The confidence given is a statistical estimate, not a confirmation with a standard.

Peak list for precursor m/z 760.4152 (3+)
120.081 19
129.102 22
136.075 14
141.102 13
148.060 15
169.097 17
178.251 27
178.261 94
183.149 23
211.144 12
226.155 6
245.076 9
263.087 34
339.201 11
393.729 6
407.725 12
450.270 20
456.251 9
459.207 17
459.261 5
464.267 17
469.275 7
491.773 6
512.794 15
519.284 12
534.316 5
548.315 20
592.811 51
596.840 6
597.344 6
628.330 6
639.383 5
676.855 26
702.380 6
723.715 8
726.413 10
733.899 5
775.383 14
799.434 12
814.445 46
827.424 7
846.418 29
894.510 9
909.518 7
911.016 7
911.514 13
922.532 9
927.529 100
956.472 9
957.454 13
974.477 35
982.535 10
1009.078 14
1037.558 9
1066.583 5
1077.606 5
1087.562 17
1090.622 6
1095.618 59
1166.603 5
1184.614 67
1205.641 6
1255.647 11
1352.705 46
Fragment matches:
148.060,y1 +E
263.087,y2 +D
459.207,y4 +PV
775.383,y7 +KTS
846.418,y8 +A
974.477,y9 +Q
1087.562,y10 +I
1184.614,y11 +P
592.811,y11++
1255.647,y12 +A
628.330,y12++
1352.705,y13 +P
676.855,y13++
226.155,b2 +KP
469.275,b4 +KD
814.445,b7 +PTF
407.725,b7++
927.529,b8 +I
464.267,b8++
512.794,b9++ +P
1095.618,b10 +A
548.315,b10++
596.840,b11++ +P
911.016,b17++
1009.078,b19++ +PV
1066.583,b20++ +D
245.076,y2-H2O
956.472,y9-H2O
957.454,y9-NH3
1166.603,y11-H2O
909.518,b8-H2O
1077.606,b10-H2O
141.102,internal-PA-CO
169.097,internal-PA
183.149,internal-IP-CO
211.144,internal-IP
339.201,internal-PIQ
459.261,internal-PTFI
639.383,internal-PIQAKT
120.081,immonium F
597.344,b11++ isotope
911.514,b17++ isotope
Best hit: KPKDPTFIPAPIQAKTSPVDE
ID confidence: 99%
Could also be: n/a
Modifications: none
Calculated monoisotopic mass: 2278.2209 Da
Matched intensity: 73%
Cleavages seen: 13 of 20
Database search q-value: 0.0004
From protein: Angiotensinogen (AGT, P01019)
Residues: 52-72
Organism: Homo sapiens
Observed mass: 2278.224 Da

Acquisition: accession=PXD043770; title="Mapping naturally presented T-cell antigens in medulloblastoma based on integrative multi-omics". Taxonomy: Homo sapiens. Experimental condition: material: brain tumor tissue; clinical group: medulloblastoma; extract: HLA class II immunoprecipitation (Tü39 and L243). No protease digestion was performed before the peptides were measured. Instrument: Orbitrap Fusion Lumos; fragmentation: HCD.